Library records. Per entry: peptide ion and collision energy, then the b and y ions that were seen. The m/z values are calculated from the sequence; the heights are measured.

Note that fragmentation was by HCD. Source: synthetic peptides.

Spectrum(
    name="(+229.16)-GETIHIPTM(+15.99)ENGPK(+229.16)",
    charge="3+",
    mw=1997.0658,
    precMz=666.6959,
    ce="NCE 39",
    Mz=[237.168,287.192,376.276,384.216,416.234,440.758,460.739,473.328,489.285,511.263,517.282,530.350,559.789,630.366,644.393,767.425,773.435,880.509,920.471,1118.571],
    I=[2,1,14,40,9,3,1,32,5,1,40,35,4,100,21,56,11,8,2,2],
    annotation=["y2++","b1","y1","b5++","b2","b6++","y6++","y2","b7++","y7++","b3","y3","y8++","b4","y4","b5","y5","b6","y6","y8"]
)

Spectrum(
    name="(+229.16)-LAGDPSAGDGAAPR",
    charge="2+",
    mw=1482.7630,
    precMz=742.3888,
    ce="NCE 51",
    Mz=[175.119,272.172,343.209,343.254,414.246,414.291,471.267,586.340,643.316,683.393,714.353,770.425,801.385,898.438,1013.510],
    I=[45,40,8,52,3,19,86,100,3,3,3,8,3,22,1],
    annotation=["y1","y2","y3","b1","y4","b2","y5","b4","y7","b5","y8","b6","y9","y10","b9"]
)

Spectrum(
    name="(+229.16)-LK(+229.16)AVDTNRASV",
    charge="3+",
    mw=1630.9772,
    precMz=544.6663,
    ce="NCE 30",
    Mz=[205.118,343.254,350.760,386.278,435.812,493.326,543.850,600.871,645.372,647.347,762.374,861.442,932.480],
    I=[9,6,12,12,22,100,9,9,12,41,9,3,3],
    annotation=["y2","b1","b2++","b3++","b4++","b5++","b6++","b7++","y10++","y6","y7","y8","y9"]
)

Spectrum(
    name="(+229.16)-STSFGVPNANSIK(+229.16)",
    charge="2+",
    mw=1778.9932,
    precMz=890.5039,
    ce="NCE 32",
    Mz=[317.202,376.276,418.250,486.787,489.360,505.282,576.392,652.350,690.435,709.372,761.472,808.440,875.515,905.493,972.568,1019.536,1071.636,1090.573,1128.657,1204.616,1275.726,1291.648,1362.758,1404.732,1463.806],
    I=[10,39,9,3,10,13,13,15,10,51,8,75,7,1,100,5,5,4,13,4,5,6,6,5,4],
    annotation=["b1","y1","b2","y7++","y2","b3","y3","b4","y4","b5","y5","b6","y6","b7","y7","b8","y8","b9","y9","b10","y10","b11","y11","b12","y12"]
)

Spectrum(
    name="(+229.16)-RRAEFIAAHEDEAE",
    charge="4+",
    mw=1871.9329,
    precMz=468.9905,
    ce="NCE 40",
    Mz=[148.060,219.098,248.156,271.690,307.208,334.873,358.552,371.730,427.917,445.264,470.932,501.806,509.274,537.325,552.288,572.843,575.967,641.372,705.894,763.407,1144.679],
    I=[33,3,3,1,1,1,3,8,12,5,13,10,72,43,5,100,1,14,1,3,1],
    annotation=["y1","y2","b4+++","b2++","b3++","b6+++","b7+++","b4++","b9+++","b5++","b10+++","b6++","b11+++","b7++","b12+++","b8++","b13+++","b9++","b10++","b11++","b8"]
)

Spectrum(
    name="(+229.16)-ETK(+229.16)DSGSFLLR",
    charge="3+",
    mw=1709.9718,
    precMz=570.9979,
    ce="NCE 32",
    Mz=[175.119,288.203,359.213,401.287,409.263,460.260,466.776,510.292,538.803,548.355,582.319,626.367,635.388,655.853,676.890,692.409,712.395,768.937,779.441,894.468,1423.783],
    I=[71,3,12,2,5,3,88,8,10,2,42,6,1,100,28,5,95,47,92,5,1],
    annotation=["y1","y2","b1","y3","b3++","b2","b4++","b5++","b6++","y4","b7++","y9++","y5","b8++","y10++","y6","b9++","b10++","y7","y8","b9"]
)

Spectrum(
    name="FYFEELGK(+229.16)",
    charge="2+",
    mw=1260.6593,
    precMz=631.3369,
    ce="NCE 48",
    Mz=[311.139,376.276,433.297,458.207,546.381,675.424,804.466,951.535],
    I=[32,29,100,2,37,16,7,1],
    annotation=["b2","y1","y2","b3","y3","y4","y5","y6"]
)

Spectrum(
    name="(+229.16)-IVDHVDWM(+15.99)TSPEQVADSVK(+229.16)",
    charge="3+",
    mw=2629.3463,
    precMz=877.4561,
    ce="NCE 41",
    Mz=[339.205,343.254,347.708,376.276,397.242,442.323,454.756,475.344,547.795,557.350,562.376,621.313,677.403,694.409,748.440,793.477,847.509,908.504,975.567,1094.583,1104.610,1201.663],
    I=[1,24,41,57,10,12,84,14,9,100,47,4,20,46,32,13,11,31,2,5,2,5],
    annotation=["y4++","b1","b4++","y1","b5++","b2","b6++","y2","b7++","b3","y3","b8++","y4","b4","y5","b5","y6","b6","y7","b7","y8","y9"]
)

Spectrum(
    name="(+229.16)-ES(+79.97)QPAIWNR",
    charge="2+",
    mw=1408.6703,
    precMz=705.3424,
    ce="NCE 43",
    Mz=[175.119,289.162,359.213,475.241,526.211,588.325,659.362,756.415,822.360,884.474],
    I=[100,23,72,32,4,14,10,46,7,11],
    annotation=["y1","y2","b1","y3","b2","y4","y5","y6","b5","y7"]
)

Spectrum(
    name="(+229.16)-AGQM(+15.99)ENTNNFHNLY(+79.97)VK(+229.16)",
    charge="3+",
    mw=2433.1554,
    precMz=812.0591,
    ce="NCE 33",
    Mz=[120.081,301.207,358.229,376.276,475.344,486.287,541.784,615.318,633.323,672.339,718.374,729.361,745.338,762.365,802.360,831.458,858.902,876.408,945.501,977.456,1082.560,1205.542,1352.610],
    I=[11,17,6,100,41,23,55,15,7,9,54,7,28,32,19,64,10,11,72,14,24,10,16],
    annotation=["Imm-F","b1","b2","y1","y2","b3","y6++","y7++","b4","y8++","y3","y9++","b11++","b5","b12++","y4","b13++","b6","y5","b7","y6","b9","b10"]
)